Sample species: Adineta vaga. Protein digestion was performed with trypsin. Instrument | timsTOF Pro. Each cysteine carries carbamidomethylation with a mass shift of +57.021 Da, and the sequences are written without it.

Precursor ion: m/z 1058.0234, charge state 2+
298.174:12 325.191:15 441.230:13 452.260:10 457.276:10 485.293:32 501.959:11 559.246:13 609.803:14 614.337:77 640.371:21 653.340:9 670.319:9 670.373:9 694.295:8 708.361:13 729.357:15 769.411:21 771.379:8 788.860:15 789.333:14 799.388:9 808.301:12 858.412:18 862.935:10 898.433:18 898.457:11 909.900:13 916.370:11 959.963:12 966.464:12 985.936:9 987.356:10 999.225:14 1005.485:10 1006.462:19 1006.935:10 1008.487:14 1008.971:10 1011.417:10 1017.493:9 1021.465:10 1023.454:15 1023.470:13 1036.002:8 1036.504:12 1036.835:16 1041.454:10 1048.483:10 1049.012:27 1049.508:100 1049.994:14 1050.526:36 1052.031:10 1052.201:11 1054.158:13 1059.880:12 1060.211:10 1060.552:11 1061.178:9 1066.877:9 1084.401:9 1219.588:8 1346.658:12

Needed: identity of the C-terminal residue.
R = arginine.

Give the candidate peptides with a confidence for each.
{"VPTIQTEEPVYEDEGPRR": "99%"}

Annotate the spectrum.
298.174 → b3
485.293 → y4
614.337 → y5
640.371 → b6
729.357 → y6
769.411 → b7
788.860 → y13²⁺
858.412 → y7
898.457 → b8
959.963 → y16²⁺
1008.487 → y17²⁺
1021.465 → y8
1049.012 → precursor-H2O²⁺
1049.508 → precursor-NH3²⁺
1346.658 → y11

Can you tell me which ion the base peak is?
The peak at m/z 1049.508 comes from precursor-NH3²⁺, that is, the whole peptide after loss of ammonia.

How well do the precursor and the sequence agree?
The calculated value is m/z 1058.0213, and the resulting error is +2.0 ppm.

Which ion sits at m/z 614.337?
You are looking at y5 at m/z 614.337, which corresponds to the last 5 residues (EGPRR), charge 1+.

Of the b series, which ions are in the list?
b3, b6, b7 and b8.